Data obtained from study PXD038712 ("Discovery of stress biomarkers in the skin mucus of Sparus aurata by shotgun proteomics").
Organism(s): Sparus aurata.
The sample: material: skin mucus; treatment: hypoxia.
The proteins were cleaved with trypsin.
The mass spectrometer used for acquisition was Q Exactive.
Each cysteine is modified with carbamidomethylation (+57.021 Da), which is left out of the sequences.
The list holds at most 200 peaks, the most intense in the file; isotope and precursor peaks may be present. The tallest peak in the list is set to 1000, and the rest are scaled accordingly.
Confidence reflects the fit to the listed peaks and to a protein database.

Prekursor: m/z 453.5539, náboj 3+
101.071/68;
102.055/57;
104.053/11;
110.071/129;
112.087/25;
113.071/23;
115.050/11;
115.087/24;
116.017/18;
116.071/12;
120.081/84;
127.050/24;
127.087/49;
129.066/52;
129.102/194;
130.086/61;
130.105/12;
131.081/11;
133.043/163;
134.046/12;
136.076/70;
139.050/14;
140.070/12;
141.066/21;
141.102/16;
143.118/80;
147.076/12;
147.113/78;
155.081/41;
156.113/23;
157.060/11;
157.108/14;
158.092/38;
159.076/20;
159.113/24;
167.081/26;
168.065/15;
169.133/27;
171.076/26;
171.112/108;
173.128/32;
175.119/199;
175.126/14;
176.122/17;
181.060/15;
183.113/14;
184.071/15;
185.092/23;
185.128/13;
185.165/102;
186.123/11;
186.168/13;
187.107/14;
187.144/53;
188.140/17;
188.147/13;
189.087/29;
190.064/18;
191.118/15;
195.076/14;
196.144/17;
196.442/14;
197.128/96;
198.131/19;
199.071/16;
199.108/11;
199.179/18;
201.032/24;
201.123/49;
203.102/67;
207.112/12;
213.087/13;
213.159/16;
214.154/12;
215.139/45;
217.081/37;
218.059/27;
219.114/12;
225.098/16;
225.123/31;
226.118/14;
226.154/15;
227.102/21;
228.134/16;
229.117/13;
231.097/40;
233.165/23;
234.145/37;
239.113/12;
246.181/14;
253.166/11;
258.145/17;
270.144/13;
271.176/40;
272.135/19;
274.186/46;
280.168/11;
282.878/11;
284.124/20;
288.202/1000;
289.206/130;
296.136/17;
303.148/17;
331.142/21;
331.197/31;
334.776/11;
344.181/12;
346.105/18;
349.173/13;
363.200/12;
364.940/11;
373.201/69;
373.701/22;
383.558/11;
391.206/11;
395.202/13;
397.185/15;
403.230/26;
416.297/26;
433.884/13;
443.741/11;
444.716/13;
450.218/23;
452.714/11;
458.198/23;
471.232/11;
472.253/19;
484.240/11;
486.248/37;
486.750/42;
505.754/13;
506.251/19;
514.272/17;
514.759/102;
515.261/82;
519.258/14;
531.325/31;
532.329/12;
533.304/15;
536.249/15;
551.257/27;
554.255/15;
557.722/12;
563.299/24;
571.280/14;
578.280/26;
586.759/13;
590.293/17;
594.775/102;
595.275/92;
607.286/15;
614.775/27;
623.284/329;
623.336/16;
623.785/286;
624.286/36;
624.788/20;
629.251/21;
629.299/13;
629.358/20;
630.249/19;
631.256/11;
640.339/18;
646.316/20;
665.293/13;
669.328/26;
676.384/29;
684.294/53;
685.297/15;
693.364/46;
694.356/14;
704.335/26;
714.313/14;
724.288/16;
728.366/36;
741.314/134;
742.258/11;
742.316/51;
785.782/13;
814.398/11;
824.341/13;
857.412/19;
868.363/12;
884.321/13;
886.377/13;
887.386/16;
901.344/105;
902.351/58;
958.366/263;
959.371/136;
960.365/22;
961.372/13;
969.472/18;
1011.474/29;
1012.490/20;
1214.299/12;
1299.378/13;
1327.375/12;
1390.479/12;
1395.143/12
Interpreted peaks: 175.119 = y1 | 288.202 = y2 | 403.230 = y3 | 280.168 = y4(2+) | 373.201 = y6(2+) | 486.248 = y8(2+) | 514.759 = y9(2+) | 594.775 = y10(2+) | 623.284 = y11(2+) | 171.112 = b2 | 331.142 = b3 | 157.108 = y1-H2O | 158.092 = y1-NH3 | 271.176 = y2-NH3 | 728.366 = y6-NH3 | 857.412 = y7-NH3 | 505.754 = y9-H2O(2+) | 614.775 = y11-NH3(2+) | 143.118 = a2 | 303.148 = a3 | 127.087 = internal-GP-CO | 155.081 = internal-GP | 190.064 = internal-GC-CO | 199.108 = internal-PE-CO | 201.123 = internal-DI-CO | 218.059 = internal-GC | 227.102 = internal-PE | 229.117 = internal-DI | 272.135 = internal-RD | 284.124 = internal-GPE | 458.198 = internal-GERD | 684.294 = internal-PEGERD | 102.055 = immonium E | 112.087 = immonium R-NH3 | 133.043 = immonium C(cam) | 134.046 = immonium C(cam) M+1 | 176.122 = y1 M+1 | 289.206 = y2 M+1 | 373.701 = y6(2+) M+1 | 486.750 = y8(2+) M+1 | 515.261 = y9(2+) M+1 | 595.275 = y10(2+) M+1 | 623.785 = y11(2+) M+1 | 624.286 = y11(2+) M+2 | 624.788 = y11(2+) M+3 | 685.297 = internal-PEGERD M+1
Peptide call: LGCGPEGERDIR
Chance of being right: 0.99
Elemental formula: C54H91N19O20S
Precursor error: -0.7 ppm
Bond coverage: 9 of 11